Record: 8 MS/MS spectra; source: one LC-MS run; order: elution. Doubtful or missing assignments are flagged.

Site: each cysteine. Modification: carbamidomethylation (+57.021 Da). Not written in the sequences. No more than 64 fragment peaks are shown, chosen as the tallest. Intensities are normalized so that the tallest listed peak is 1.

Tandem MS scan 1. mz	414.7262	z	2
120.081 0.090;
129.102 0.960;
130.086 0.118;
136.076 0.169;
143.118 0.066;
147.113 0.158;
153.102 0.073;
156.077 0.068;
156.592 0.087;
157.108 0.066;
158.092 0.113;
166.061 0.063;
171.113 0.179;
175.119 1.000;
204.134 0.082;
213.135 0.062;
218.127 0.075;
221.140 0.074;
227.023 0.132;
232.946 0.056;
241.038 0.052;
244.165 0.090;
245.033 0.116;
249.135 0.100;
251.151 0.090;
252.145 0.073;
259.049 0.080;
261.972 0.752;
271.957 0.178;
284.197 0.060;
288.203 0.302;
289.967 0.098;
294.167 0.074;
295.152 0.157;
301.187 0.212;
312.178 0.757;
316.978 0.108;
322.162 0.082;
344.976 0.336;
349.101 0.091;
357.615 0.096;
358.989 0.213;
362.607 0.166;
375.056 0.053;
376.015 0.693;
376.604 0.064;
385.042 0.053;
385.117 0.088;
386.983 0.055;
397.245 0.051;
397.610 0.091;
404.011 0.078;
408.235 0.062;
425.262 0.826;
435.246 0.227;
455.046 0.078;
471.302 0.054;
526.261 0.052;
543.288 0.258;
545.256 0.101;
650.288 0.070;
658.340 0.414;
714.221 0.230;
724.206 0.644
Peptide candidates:
#1 [Acetyl]-KLEDGPK | 40%
Assignments: 147.113 (y1), 244.165 (y2), 301.187 (y3), 545.256 (y5), 658.340 (y6), 171.113 (b1), 284.197 (b2), 129.102 (y1-H2O), 130.086 (y1-NH3), 143.118 (a1)

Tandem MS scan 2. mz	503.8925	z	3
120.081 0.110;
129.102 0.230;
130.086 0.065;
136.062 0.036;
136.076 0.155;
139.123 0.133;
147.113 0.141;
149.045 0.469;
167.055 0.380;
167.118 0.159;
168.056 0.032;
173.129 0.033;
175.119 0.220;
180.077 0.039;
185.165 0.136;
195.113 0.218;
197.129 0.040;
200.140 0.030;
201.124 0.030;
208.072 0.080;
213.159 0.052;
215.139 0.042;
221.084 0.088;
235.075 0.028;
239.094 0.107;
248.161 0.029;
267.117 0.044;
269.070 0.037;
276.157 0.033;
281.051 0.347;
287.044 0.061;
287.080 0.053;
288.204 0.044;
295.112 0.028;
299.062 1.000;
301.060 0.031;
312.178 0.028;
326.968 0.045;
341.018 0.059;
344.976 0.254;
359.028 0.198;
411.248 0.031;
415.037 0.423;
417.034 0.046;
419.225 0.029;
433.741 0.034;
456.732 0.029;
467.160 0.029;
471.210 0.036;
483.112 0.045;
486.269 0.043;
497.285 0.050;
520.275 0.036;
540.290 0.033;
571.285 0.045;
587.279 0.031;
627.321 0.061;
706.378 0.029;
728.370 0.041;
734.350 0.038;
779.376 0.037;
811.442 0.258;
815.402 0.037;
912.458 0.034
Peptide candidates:
#1 M[Oxidation]FSSEPSTSEVHR | 90%
PTMs: oxidation on M1 | Elemental formula: C62H96N18O24S
Assignments: 175.119 (y1), 312.178 (y2), 411.248 (y3), 540.290 (y4), 627.321 (y5), 728.370 (y6), 815.402 (y7), 912.458 (y8), 456.732 (y8++), 295.112 (b2), 267.117 (a2), 120.081 (imm. F)

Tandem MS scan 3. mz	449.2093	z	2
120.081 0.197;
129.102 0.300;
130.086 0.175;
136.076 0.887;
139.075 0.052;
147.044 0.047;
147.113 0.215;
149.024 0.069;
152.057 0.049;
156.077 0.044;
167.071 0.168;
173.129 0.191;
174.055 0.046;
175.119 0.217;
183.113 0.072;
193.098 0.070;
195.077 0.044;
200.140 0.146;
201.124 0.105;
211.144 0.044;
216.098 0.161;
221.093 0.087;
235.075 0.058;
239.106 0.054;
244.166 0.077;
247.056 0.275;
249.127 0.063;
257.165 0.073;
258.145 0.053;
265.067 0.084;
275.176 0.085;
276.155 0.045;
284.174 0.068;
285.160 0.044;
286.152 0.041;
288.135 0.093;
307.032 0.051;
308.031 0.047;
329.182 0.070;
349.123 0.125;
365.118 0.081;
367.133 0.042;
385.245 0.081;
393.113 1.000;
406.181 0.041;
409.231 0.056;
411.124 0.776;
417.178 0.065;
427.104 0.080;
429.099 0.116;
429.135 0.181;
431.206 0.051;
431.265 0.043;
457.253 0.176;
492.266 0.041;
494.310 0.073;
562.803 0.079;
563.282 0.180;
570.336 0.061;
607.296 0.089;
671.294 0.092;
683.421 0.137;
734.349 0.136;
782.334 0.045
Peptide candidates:
#1 YGNPW[Trp->Kynurenin]EK | 75%
Assignments: 147.113 (y1), 276.155 (y2), 563.282 (y4), 734.349 (y6), 221.093 (b2), 129.102 (y1-H2O), 130.086 (y1-NH3), 258.145 (y2-H2O), 193.098 (a2), 417.178 (internal PW[Trp->Kynurenin]E), 136.076 (imm. Y)

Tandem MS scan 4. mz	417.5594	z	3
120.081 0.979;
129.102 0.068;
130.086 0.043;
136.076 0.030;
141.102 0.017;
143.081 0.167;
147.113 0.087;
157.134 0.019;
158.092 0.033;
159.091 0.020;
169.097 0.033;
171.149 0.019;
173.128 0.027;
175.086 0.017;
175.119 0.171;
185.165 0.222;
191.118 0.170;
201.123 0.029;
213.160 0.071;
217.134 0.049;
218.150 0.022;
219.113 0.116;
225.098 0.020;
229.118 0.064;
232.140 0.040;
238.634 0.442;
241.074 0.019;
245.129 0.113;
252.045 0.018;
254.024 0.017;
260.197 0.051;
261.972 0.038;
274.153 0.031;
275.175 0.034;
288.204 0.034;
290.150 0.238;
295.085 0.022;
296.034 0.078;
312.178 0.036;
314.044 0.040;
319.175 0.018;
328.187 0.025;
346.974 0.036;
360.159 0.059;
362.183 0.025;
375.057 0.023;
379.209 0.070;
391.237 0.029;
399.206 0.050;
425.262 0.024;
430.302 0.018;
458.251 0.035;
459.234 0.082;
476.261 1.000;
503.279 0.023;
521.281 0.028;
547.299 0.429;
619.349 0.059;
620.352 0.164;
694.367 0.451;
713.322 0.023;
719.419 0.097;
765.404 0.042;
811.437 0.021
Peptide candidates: not identified

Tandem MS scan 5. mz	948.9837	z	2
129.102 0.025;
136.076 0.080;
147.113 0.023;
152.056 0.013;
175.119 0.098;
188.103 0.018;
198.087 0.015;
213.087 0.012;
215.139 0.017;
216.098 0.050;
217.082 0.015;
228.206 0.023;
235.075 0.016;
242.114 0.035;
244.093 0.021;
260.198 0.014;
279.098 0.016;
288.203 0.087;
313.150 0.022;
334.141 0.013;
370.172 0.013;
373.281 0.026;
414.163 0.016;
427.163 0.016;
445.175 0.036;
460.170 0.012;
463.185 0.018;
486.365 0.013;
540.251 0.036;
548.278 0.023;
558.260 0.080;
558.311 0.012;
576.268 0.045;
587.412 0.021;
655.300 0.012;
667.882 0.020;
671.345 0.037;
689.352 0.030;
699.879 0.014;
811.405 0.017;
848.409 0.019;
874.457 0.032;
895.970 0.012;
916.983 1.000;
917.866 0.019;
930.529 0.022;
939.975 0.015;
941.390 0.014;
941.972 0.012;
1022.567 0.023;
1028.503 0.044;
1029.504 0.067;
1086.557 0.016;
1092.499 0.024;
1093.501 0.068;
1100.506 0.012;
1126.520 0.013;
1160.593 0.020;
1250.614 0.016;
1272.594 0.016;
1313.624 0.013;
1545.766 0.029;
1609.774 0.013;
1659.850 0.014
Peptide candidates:
#1 [Acetyl]-AQAGEGVRPSPM[Oxidation]QLELR | 40%
Assignments: 175.119 (y1), 288.203 (y2), 1086.557 (y9), 699.879 (y12++), 242.114 (b2), 313.150 (b3), 370.172 (b4), 655.300 (b7), 811.405 (b8), 1609.774 (b15), 1022.567 (y9-CH4SO), 667.882 (y12-CH4SO++), 1545.766 (b15-CH4SO), 916.983 (parent-CH4SO++), 939.975 (parent-H2O++)

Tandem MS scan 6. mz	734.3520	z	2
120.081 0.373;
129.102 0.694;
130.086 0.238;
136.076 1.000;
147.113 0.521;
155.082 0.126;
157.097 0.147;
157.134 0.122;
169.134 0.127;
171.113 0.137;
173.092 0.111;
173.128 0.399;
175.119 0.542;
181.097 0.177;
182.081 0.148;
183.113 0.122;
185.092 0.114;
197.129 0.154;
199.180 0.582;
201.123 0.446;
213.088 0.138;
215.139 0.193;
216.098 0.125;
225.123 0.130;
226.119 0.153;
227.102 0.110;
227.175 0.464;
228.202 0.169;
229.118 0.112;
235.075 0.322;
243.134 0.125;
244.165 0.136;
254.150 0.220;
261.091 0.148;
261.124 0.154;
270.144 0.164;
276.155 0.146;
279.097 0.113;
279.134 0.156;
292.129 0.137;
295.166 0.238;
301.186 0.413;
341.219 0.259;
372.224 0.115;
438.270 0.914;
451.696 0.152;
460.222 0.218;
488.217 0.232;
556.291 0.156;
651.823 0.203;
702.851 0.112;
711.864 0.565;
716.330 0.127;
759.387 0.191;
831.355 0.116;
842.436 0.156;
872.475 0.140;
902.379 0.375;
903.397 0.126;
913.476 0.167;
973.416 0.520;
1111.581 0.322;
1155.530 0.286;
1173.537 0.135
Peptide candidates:
#1 KDQEGDSAAALSLY | 85%
PTMs: none | Elemental formula: C62H98N16O25
Assignments: 182.081 (y1), 295.166 (y2), 831.355 (b8), 902.379 (b9), 451.696 (b9++), 973.416 (b10), 1173.537 (b12), 226.119 (b2-H2O), 227.102 (b2-NH3), 1155.530 (b12-H2O), 136.076 (imm. Y)

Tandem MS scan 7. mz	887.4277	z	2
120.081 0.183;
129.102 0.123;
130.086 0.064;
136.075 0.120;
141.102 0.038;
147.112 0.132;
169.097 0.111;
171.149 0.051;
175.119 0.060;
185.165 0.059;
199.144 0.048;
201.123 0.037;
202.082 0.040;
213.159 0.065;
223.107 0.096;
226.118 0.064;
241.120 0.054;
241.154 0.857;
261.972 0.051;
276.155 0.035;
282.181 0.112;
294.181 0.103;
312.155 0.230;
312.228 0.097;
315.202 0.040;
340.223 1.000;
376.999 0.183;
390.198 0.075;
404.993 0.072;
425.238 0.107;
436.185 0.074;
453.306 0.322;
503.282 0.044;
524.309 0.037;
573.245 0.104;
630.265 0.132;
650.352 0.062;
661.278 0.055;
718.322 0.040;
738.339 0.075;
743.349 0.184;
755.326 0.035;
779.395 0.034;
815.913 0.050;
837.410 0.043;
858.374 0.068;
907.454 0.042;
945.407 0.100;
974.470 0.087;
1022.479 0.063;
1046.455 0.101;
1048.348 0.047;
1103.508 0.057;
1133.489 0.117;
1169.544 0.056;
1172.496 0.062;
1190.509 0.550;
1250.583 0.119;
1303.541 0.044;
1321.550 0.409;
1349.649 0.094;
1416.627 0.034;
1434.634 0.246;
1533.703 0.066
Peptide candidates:
#1 [Acetyl]-VVVLMGSTSDLGHCEK | 90%
PTMs: acetylation on the N-terminus | Elemental formula: C74H124N20O26S2
Assignments: 147.112 (y1), 276.155 (y2), 436.185 (y3), 573.245 (y4), 630.265 (y5), 743.349 (y6), 858.374 (y7), 945.407 (y8), 1046.455 (y9), 1133.489 (y10), 1190.509 (y11), 1321.550 (y12), 661.278 (y12++), 1434.634 (y13), 1533.703 (y14), 241.154 (b2), 340.223 (b3), 453.306 (b4), 129.102 (y1-H2O), 130.086 (y1-NH3), 1172.496 (y11-H2O), 1303.541 (y12-H2O), 1416.627 (y13-H2O), 213.159 (a2), 312.228 (a3), 171.149 (internal VV-CO), 199.144 (internal VV)

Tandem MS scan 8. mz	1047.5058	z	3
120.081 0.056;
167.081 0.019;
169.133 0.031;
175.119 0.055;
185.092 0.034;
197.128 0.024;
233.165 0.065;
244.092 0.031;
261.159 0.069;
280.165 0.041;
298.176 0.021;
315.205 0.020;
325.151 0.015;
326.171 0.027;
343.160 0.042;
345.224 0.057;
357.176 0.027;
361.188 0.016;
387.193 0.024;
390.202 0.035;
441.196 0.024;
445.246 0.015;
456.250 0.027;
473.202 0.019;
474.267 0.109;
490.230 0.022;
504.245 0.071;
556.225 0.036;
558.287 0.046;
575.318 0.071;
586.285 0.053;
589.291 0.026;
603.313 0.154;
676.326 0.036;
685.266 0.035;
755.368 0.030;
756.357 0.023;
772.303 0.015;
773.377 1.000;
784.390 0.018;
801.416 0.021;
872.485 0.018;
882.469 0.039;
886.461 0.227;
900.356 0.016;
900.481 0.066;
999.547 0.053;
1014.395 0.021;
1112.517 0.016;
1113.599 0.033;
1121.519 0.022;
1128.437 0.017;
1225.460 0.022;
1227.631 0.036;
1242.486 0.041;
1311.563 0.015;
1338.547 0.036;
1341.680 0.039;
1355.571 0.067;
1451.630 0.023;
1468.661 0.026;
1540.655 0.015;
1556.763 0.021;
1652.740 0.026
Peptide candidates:
#1 FLENVPSIPVEDDESQNNNLLPSDEGLR | 99%
PTMs: none | Elemental formula: C134H210N36O51
Assignments: 175.119 (y1), 345.224 (y3), 474.267 (y4), 589.291 (y5), 676.326 (y6), 773.377 (y7), 387.193 (y7++), 886.461 (y8), 999.547 (y9), 1227.631 (y11), 1341.680 (y12), 1556.763 (y14), 261.159 (b2), 390.202 (b3), 504.245 (b4), 603.313 (b5), 900.481 (b8), 755.368 (y7-H2O), 756.357 (y7-NH3), 586.285 (b5-NH3), 882.469 (b8-H2O), 233.165 (a2), 575.318 (a5), 872.485 (a8), 167.081 (internal PS-H2O), 169.133 (internal VP-CO), 185.092 (internal PS), 197.128 (internal VP), 244.092 (internal EN), 280.165 (internal PSI-H2O), 298.176 (internal PSI), 325.151 (internal ENV-H2O), 326.171 (internal PVE), 343.160 (internal ENV), 357.176 (internal LEN), 441.196 (internal PVED), 556.225 (internal PVEDD), 685.266 (internal PVEDDE), 120.081 (imm. F)

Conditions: organism=Homo sapiens. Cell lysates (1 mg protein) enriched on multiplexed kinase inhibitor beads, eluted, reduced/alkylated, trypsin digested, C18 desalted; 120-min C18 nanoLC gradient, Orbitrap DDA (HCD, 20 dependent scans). Sample conditions: strain: MOLM-14; material: cells; genotype: NRAS G12C; extract: multiplexed kinase inhibitor bead enrichment. The proteins had been digested by trypsin. Fragmentation by HCD; spectra measured on Q Exactive HF.